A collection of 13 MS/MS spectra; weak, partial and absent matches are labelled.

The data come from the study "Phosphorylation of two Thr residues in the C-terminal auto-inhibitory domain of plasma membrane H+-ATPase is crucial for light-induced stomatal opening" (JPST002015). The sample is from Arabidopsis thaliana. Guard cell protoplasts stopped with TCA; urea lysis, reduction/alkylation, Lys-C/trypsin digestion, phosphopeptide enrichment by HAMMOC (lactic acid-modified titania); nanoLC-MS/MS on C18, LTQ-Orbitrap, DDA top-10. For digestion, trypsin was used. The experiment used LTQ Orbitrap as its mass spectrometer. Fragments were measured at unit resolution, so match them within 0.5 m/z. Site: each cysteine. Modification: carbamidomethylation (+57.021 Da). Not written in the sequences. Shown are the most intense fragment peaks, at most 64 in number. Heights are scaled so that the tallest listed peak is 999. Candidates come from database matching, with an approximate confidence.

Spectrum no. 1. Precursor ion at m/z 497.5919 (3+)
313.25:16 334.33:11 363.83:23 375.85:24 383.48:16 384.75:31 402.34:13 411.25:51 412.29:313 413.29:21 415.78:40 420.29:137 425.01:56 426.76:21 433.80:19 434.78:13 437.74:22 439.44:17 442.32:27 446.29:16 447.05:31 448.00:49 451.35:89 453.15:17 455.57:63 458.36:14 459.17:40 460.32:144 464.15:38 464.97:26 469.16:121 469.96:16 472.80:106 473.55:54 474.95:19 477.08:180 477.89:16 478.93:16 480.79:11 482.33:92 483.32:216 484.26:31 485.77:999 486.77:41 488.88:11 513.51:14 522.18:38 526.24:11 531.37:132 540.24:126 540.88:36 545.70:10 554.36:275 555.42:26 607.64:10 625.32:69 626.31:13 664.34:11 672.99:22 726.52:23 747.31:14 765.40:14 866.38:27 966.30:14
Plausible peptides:
  IKSPS[Phospho]ATTAAAPPAK, 50%
  IKS[Phospho]PSATTAAAPPAK, 45%
Peak identities for the leading candidate:
412.29: y4
554.36: y6
483.32: y5
460.32: b9-H2O^2 or y14^3
420.29: b9-H3PO4^2
531.37: b11-H2O^2
540.24: b11^2 or b12-H3PO4^2
469.16: b9^2
384.75: b8-H3PO4^2
866.38: b8
555.42: y6 M+1
363.83: y8^2
726.52: y8
672.99: b14^2
413.29: y4 M+1

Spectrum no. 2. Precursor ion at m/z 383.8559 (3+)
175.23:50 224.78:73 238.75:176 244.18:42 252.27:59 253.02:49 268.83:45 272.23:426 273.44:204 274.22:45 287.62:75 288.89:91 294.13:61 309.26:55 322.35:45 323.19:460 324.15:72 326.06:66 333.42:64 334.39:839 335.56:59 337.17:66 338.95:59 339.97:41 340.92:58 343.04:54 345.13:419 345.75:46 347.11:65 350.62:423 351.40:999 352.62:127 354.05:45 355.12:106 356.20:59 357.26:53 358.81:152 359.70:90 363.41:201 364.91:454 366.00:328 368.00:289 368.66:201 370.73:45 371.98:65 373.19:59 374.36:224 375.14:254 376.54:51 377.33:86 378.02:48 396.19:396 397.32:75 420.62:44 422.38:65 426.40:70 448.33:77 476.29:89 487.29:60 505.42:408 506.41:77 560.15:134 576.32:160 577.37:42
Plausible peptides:
  RHS[Phospho]IAGSSVR, 99%
Monoisotopic mass: 1148.5452 Da
Stretches of unproven order: R1-H2, G6-V9
Peak identities:
351.40: p-H3PO4^3
323.19: b5^2
345.13: y7^2
505.42: y5
238.75: b4-H3PO4^2
576.32: y6
288.89: y6^2
476.29: b4-H3PO4
506.41: y5 M+1
294.13: b2
175.23: y1
577.37: y6 M+1

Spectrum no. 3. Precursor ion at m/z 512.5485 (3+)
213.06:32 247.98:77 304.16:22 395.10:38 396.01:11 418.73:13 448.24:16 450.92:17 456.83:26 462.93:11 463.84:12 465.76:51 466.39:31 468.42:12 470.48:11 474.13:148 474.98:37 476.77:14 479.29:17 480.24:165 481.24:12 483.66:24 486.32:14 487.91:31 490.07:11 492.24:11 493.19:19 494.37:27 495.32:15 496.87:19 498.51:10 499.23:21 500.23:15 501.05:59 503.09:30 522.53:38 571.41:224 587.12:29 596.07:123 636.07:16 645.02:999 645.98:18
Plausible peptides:
  SCFIGRSS[Phospho]EQER, 55%
  SCFIGRS[Phospho]SEQER, 40%
Peak identities for the leading candidate:
645.02: y10^2
571.41: y9^2
596.07: y10-H3PO4^2
247.98: b2
465.76: y8-H3PO4^2
395.10: b3
522.53: y9-H3PO4^2
304.16: y2
396.01: b3 M+1

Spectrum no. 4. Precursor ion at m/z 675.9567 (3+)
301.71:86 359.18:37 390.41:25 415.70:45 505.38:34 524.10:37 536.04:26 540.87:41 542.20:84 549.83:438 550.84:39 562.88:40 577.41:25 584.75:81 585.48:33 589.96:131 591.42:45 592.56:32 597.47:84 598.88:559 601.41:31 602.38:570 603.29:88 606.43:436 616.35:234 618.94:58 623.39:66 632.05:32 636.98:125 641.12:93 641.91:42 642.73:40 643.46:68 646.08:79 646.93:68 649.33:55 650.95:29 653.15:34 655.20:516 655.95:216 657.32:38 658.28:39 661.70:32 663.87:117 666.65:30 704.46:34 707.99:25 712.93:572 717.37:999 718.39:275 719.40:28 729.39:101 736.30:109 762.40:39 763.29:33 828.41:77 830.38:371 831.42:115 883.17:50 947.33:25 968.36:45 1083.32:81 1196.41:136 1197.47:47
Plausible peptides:
  GQYHDS[Phospho]VTDIIDPDQSR, 80%
  GQY[Phospho]HDSVTDIIDPDQSR, 10%
Peak identities for the leading candidate:
717.37: y6
712.93: b12^2
602.38: y5
598.88: b10^2
655.20: b11^2
549.83: b10-H3PO4^2
606.43: b11-H3PO4^2
830.38: y7
718.39: y6 M+1
1196.41: b10
589.96: b10-H2O^2
663.87: b12-H3PO4^2
831.42: y7 M+1
603.29: y5 M+1
542.20: b9^2
1083.32: b9
1197.47: b10 M+1
415.70: y7^2
968.36: b8
359.18: y6^2

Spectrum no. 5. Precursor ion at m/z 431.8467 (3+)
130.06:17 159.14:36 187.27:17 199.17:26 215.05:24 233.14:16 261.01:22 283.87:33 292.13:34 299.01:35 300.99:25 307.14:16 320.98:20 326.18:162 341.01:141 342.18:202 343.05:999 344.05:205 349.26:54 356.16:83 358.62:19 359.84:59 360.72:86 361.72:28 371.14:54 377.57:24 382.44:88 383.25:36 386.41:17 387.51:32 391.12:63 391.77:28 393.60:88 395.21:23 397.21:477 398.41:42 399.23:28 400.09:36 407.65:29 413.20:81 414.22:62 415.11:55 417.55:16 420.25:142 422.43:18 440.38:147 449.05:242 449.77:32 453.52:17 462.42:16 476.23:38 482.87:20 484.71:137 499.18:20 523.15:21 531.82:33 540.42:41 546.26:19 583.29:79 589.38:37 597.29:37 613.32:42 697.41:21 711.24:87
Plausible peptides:
  VDS[Phospho]SQNWAGHI, 85%
  VDSS[Phospho]QNWAGHI, 15%
Monoisotopic mass: 1292.5187 Da
Stretches of unproven order: V1-D2, S3-S4, G9-I11
Peak identities for the leading candidate:
397.21: y4
449.05: b7^2
326.18: y3
440.38: b7-H2O^2
484.71: b8^2
711.24: b6
356.16: b6^2
413.20: y7^2
583.29: y5
371.14: b4-H3PO4
349.26: y6^2
613.32: b6-H3PO4
540.42: y9^2
597.29: b5
159.14: immonium W
292.13: y5^2
215.05: b2
697.41: y6
499.18: b5-H3PO4

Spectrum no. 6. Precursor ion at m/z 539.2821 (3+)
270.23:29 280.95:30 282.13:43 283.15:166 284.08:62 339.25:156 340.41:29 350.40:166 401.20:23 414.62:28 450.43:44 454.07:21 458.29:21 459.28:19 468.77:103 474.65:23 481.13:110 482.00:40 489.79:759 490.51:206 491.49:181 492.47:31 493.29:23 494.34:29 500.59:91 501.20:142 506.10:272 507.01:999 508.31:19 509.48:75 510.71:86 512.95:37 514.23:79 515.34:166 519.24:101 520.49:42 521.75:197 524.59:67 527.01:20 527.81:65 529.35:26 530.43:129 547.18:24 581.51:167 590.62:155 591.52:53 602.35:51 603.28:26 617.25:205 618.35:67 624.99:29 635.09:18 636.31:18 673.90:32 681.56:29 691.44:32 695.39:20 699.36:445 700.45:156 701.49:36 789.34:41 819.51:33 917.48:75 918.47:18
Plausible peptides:
  RIS[Phospho]PTPGKPSGPVSR, 95%
Monoisotopic mass: 1614.8243 Da
Stretches of unproven order: R1-I2, P4-G7, P12-R15
Peak identities:
507.01: p-H3PO4^3
699.36: y7
617.25: b5-H2O
581.51: y12-H2O^2
350.40: y7^2
515.34: y5
339.25: b3-H3PO4 or b9^3
700.45: y7 M+1
590.62: y12^2
917.48: b8
602.35: y6
789.34: b7
819.51: b8-H3PO4
691.44: b7-H3PO4
673.90: y13^2
624.99: y13-H3PO4^2
270.23: b2
603.28: y6 M+1
458.29: y4
918.47: b8 M+1

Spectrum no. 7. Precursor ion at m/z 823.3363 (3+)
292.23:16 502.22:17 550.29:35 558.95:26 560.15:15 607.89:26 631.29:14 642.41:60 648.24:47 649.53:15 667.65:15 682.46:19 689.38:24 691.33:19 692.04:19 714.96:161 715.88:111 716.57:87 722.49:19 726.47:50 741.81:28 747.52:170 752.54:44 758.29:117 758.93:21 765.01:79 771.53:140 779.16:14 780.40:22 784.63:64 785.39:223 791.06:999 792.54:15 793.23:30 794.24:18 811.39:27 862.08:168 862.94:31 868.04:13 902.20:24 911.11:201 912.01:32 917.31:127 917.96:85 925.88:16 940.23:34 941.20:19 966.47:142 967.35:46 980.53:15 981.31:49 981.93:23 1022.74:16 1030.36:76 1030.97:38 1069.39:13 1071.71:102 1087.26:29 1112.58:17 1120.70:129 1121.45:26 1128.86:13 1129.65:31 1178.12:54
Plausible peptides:
  IDYQQYEFS[Phospho]DS[Phospho]DKEATGLAK, 95%
Monoisotopic mass: 2466.9869 Da
Stretches of unproven order: Y3-Q5, F8-D10, S11-K13, E14-K20
Peak identities:
791.06: p-H3PO4^3
911.11: y15^2
747.52: y18^3
862.08: y15-H3PO4^2
714.96: y18-H3PO4^3
1120.70: y18^2
1071.71: y18-H3PO4^2
765.01: y13^2
642.41: y12-H3PO4^2
1178.12: y19^2
648.24: b5
550.29: y10^2
940.23: b7
811.39: b6
558.95: y11-H3PO4^2
689.38: y7
780.40: y14-H3PO4^2
941.20: b7 M+1

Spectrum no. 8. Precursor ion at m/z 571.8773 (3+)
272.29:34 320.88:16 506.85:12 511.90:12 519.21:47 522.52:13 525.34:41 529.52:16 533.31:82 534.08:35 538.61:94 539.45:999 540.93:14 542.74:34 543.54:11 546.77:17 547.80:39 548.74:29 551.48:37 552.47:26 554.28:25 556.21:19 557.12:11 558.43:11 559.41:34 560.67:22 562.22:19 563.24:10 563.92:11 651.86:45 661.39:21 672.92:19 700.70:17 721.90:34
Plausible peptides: none found

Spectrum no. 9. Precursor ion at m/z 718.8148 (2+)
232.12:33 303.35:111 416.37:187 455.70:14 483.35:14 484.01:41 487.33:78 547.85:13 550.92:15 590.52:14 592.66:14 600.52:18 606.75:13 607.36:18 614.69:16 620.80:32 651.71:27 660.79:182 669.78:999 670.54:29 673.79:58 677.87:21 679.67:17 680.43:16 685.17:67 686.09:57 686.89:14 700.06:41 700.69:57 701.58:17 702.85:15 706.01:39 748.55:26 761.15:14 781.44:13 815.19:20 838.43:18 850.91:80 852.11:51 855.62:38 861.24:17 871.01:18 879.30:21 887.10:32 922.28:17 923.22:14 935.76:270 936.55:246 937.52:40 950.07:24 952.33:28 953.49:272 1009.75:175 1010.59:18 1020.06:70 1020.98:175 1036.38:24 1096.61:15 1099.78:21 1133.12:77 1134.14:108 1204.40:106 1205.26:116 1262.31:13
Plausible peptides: no confident match

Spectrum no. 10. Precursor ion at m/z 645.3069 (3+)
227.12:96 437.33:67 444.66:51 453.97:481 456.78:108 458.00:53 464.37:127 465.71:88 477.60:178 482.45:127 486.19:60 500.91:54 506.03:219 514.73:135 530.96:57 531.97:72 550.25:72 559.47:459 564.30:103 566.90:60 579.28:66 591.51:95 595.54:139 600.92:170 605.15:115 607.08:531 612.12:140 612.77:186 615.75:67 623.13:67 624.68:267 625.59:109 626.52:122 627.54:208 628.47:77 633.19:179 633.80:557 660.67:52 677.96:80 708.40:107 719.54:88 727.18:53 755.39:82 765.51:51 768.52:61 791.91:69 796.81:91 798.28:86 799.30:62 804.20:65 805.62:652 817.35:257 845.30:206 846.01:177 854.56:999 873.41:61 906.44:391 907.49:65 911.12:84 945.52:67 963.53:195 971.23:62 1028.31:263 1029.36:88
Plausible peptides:
  FEKNKPGLGGYDS[Phospho]GEKK, 20%
  FEKNKPGLGGY[Phospho]DSGEKK, 5%
Peak identities for the leading candidate:
453.97: y7^2
906.44: y7
506.03: b10-H2O^2
845.30: y16-H3PO4^2 or b16-H3PO4^2
963.53: y8
612.77: p-H3PO4^3
595.54: y12-H3PO4^2 or y11^2
514.73: b10^2
482.45: y8^2
708.40: y13^2
945.52: y8-H2O
907.49: y7 M+1
765.51: y14^2

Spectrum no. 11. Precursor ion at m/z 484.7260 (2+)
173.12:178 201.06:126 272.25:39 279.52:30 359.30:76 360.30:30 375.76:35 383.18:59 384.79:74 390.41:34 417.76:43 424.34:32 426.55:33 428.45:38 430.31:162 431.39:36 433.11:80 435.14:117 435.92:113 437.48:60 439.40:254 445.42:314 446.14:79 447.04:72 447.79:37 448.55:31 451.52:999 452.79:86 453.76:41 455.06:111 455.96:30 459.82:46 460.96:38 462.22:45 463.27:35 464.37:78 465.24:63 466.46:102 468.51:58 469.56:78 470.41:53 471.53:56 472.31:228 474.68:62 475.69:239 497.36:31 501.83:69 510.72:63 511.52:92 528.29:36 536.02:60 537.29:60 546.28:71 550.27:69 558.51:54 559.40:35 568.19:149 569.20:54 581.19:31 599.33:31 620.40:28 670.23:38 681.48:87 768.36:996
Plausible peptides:
  SISIES[Phospho]PR, 80%
Peak identities:
768.36: y6
439.40: y3
475.69: p-H2O^2
173.12: a2
568.19: y4
201.06: b2
681.48: y5
550.27: y4-H2O
383.18: b4-H2O
569.20: y4 M+1
272.25: y2
670.23: y6-H3PO4
599.33: b6-H3PO4

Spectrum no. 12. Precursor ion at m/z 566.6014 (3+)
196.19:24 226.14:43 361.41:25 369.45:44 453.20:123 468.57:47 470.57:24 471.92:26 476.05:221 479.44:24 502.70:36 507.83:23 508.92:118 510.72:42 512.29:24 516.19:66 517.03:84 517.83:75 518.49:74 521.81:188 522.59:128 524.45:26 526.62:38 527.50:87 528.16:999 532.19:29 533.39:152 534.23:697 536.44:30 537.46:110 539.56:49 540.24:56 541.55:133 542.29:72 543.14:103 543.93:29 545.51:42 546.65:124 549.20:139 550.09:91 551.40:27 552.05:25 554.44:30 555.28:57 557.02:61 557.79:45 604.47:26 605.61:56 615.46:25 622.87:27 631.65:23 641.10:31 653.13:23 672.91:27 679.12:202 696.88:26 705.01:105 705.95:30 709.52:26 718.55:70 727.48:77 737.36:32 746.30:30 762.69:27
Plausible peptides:
  S[Phospho]SSFKEQSPHVASVK, 20%
  SSSFKEQS[Phospho]PHVASVK, 20%
  SSS[Phospho]FKEQSPHVASVK, 10%
  SS[Phospho]SFKEQSPHVASVK, 10%
Peak identities for the leading candidate:
534.23: p-H3PO4^3
679.12: y12^2
549.20: b10-H3PO4^2
541.55: y10^2
453.20: y12^3
737.36: y7
746.30: b6

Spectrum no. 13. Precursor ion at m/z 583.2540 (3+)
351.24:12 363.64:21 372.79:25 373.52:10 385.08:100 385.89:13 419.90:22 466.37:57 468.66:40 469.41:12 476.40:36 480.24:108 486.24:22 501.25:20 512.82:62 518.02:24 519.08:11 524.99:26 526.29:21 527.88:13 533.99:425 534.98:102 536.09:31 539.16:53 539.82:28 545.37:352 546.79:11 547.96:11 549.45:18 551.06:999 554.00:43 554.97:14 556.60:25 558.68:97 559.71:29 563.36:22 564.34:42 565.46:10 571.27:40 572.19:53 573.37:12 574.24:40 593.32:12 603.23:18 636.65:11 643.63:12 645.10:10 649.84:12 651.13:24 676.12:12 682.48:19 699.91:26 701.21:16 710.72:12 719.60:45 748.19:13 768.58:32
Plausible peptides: no reliable match